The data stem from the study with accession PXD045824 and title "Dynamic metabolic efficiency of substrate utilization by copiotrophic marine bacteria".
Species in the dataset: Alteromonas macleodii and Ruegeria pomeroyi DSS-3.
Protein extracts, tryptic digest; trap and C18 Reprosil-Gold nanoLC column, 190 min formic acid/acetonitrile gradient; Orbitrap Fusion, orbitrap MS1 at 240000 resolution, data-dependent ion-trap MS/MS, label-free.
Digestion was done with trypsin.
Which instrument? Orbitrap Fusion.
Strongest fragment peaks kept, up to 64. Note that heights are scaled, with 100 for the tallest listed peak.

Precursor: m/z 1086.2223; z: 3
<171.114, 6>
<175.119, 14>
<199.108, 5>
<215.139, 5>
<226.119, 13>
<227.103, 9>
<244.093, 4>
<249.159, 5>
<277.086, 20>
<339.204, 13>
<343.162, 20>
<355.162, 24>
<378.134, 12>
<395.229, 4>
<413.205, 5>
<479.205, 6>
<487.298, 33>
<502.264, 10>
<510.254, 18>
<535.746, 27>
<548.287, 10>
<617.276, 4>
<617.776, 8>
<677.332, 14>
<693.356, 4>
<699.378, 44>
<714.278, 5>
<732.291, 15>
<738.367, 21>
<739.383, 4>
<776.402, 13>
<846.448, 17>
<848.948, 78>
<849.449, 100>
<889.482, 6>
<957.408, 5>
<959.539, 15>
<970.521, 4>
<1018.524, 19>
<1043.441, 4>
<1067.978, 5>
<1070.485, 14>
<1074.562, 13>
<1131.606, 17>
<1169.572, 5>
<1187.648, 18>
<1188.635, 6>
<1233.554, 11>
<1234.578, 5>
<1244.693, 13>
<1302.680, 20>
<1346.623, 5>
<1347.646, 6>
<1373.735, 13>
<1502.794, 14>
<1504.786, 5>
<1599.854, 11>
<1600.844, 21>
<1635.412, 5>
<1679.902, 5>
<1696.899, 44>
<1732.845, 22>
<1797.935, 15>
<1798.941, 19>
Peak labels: y(1) +R (175.119) | y(4) +QLA (487.298) | y(6) +PD (699.378) | y(7) +F (846.448) | y(8) +L (959.539) | y(9) +D (1074.562) | y(10) +L (1187.648) | y(11) +D (1302.680) | y(13) +SI (1502.794) | y(14) +P (1599.854) | y(15) +P (1696.899) | y(15)++ (848.948) | y(16) +T (1797.935) | b(2) +M[Oxidation]E (277.086) | b(3) +T (378.134) | b(6) +PEQ (732.291) | b(8) +PQ (957.408) | b(9) +L (1070.485) | b(10) +Y (1233.554) | b(11) +L (1346.623) | b(6)-H2O (714.278) | int. TP-CO (171.114) | int. TP (199.108) | int. IT (215.139) | int. QP (226.119) | int. PE (227.103) | int. DQ (244.093) | int. PQL (339.204) | int. PEQ (355.162) | int. PPSI (395.229) | int. PSID (413.205) | int. PQLY (502.264) | int. PPSID (510.254) | int. PEQPQL (693.356) | y(15)++ 13C (849.449) | y(16) 13C (1798.941)
Best candidate: M[Oxidation]ETPEQPQLYLITPPSIDLDLFPDQLAR, probability 99%
Chemical formula: C147H230N34O47S; Calculated mass: 3255.6373 Da; Share of listed intensity explained: 69%; From protein: Thiamine-phosphate pyrophosphorylase, putative (SPO2056, Q5LRR9); Location: 1-28; Order not shown by the fragments: M1-E2, P4-Q6, P7-Q8, S16-I17, P23-D24, Q25-A27